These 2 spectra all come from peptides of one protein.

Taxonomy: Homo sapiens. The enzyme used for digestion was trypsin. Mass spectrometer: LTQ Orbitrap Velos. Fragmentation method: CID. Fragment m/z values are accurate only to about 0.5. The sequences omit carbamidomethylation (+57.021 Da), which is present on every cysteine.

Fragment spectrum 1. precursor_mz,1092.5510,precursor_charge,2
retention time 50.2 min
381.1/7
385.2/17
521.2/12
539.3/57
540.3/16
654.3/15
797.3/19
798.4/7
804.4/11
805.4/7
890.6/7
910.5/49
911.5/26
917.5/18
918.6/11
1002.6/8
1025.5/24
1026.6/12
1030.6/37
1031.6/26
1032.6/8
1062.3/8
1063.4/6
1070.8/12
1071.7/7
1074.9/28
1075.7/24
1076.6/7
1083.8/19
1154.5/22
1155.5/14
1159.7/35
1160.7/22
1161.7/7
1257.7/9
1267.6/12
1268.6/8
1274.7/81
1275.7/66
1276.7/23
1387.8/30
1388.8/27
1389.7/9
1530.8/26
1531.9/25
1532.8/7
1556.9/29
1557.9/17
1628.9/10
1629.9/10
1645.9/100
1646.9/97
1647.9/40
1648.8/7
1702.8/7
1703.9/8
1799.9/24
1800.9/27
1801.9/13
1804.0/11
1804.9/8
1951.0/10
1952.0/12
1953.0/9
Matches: {"RLDFTGNLIEDIE[Methyl]DGTFSK": 0.90}
Peak assignments: 381.1: y_3 | 539.3: y_5 | 654.3: y_6 | 797.3: y_7 | 910.5: y_8 | 1025.5: y_9 | 1154.5: y_10 | 1267.6: y_11 | 1799.9: y_16 | 385.2: b_3 | 804.4: b_7 | 917.5: b_8 | 1030.6: b_9 | 1159.7: b_10 | 1274.7: b_11 | 1387.8: b_12 | 1530.8: b_13 | 1645.9: b_14 | 1702.8: b_15 | 1804.0: b_16 | 1951.0: b_17 | 521.2: y_5-H2O | 1257.7: b_11-NH3 | 1628.9: b_14-NH3 | 1002.6: a_9 | 1083.8: prec-H2O 2+ | 540.3: y_5 iso1 | 798.4: y_7 iso1 | 805.4: b_7 iso1 | 911.5: y_8 iso1 | 918.6: b_8 iso1 | 1026.6: y_9 iso1 | 1031.6: b_9 iso1 | 1155.5: y_10 iso1 | 1160.7: b_10 iso1 | 1268.6: y_11 iso1 | 1275.7: b_11 iso1 | 1388.8: b_12 iso1 | 1531.9: b_13 iso1 | 1629.9: b_14-NH3 iso1 | 1646.9: b_14 iso1 | 1703.9: b_15 iso1 | 1800.9: y_16 iso1 | 1804.9: b_16 iso1 | 1952.0: b_17 iso1

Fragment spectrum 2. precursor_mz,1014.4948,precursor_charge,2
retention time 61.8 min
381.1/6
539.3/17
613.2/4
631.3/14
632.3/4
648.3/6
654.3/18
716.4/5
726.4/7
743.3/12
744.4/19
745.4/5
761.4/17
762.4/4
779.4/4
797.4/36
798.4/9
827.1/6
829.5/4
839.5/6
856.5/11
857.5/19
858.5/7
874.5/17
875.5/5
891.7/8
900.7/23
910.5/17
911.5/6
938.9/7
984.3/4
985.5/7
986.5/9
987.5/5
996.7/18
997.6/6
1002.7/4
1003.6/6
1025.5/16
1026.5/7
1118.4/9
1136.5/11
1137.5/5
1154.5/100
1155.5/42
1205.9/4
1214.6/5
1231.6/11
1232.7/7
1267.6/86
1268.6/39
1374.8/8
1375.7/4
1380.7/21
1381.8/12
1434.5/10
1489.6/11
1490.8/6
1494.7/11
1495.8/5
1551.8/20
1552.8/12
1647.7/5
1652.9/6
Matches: {"LDFTGNLIEDIE[Methyl]DGTFSK": 0.90}
Peak assignments: 381.1: y_3 | 539.3: y_5 | 654.3: y_6 | 797.4: y_7 | 910.5: y_8 | 1025.5: y_9 | 1154.5: y_10 | 1267.6: y_11 | 1380.7: y_12 | 1494.7: y_13 | 1551.8: y_14 | 1652.9: y_15 | 827.1: y_15 2+ | 900.7: y_16 2+ | 648.3: b_6 | 761.4: b_7 | 874.5: b_8 | 1003.6: b_9 | 1118.4: b_10 | 1231.6: b_11 | 1374.8: b_12 | 1489.6: b_13 | 1647.7: b_15 | 779.4: y_7-H2O | 1136.5: y_10-H2O | 631.3: b_6-NH3 | 743.3: b_7-H2O | 744.4: b_7-NH3 | 856.5: b_8-H2O | 857.5: b_8-NH3 | 985.5: b_9-H2O | 986.5: b_9-NH3 | 1214.6: b_11-NH3 | 632.3: b_6-NH3 iso1 | 745.4: b_7-NH3 iso1 | 762.4: b_7 iso1 | 798.4: y_7 iso1 | 858.5: b_8-NH3 iso1 | 875.5: b_8 iso1 | 911.5: y_8 iso1 | 987.5: b_9-NH3 iso1 | 1026.5: y_9 iso1 | 1155.5: y_10 iso1 | 1232.7: b_11 iso1 | 1268.6: y_11 iso1 | 1375.7: b_12 iso1 | 1381.8: y_12 iso1 | 1490.8: b_13 iso1 | 1495.8: y_13 iso1 | 1552.8: y_14 iso1

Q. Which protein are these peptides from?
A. Mimecan (OGN, P20774).

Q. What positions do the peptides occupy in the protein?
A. RLDFTGNLIEDIEDGTFSK (147-165), LDFTGNLIEDIEDGTFSK (148-165).

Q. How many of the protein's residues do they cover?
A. In residues: 19 of 298, or 6%.